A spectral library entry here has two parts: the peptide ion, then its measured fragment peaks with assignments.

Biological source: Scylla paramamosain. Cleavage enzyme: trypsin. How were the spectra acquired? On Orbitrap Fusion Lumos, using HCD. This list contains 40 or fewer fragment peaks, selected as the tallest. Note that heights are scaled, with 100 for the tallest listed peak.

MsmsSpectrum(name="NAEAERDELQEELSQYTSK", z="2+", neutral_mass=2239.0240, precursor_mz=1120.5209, peak_list={101.071: (13, "Imm-Q"), 102.055: (13, "Imm-E"), 110.071: 15, 120.081: 9, 127.087: 8, 129.102: (30, "y_1-H2O+"), 130.086: (11, "y_1-NH3+"), 136.076: (29, "Imm-Y"), 138.055: 8, 147.113: (22, "y_1+"), 158.092: (21, "a_2+"), 171.076: 9, 175.119: 14, 178.301: 100, 178.307: 58, 186.087: (22, "b_2+"), 201.087: 9, 215.139: 14, 216.098: 20, 216.134: (11, "y_2-H2O+"), 234.145: (32, "y_2+"), 240.134: 7, 247.107: 12, 258.108: 10, 315.130: (20, "b_3+"), 334.140: 9, 335.193: (18, "y_3+"), 714.348: 7, 786.336: (12, "b_7+"), 887.384: (19, "a_8+"), 915.380: (19, "b_8+"), 1013.599: 25, 1028.470: (12, "b_9+"), 1157.529: 8, 1257.573: (15, "a_11+"), 1285.567: (10, "b_11+"), 1286.569: (13, "b_11+ 13C"), 1386.610: 15, 1387.617: 18, 1415.608: 16})
How sure: firm, 99%

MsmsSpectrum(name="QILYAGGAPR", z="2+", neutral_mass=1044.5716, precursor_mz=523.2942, peak_list={110.071: 22, 129.066: (24, "internal-AG"), 129.102: 19, 136.076: (59, "Imm-Y"), 141.102: (25, "internal-AP-CO"), 157.097: 18, 158.093: (19, "y_1-NH3+"), 169.097: (25, "internal-AP"), 173.129: 18, 175.119: (69, "y_1+"), 183.113: 39, 185.092: 16, 196.145: 65, 197.129: 37, 201.123: 18, 214.155: (63, "a_2+"), 224.139: (26, "b_2-H2O+"), 238.119: 28, 242.150: (16, "b_2+"), 255.145: (75, "y_2-NH3+"), 262.151: 16, 270.145: 23, 272.172: (17, "y_2+"), 359.168: 14, 376.194: 17, 379.712: 16, 457.252: (42, "y_5+"), 460.252: 17, 489.278: 30, 528.289: (60, "y_6+"), 590.326: 88, 643.352: 15, 661.363: 100, 691.352: (60, "y_7+"), 702.378: 22, 758.415: 74, 804.436: (70, "y_8+"), 845.448: 26, 932.430: 20, 932.480: 24})
How sure: firm, 99%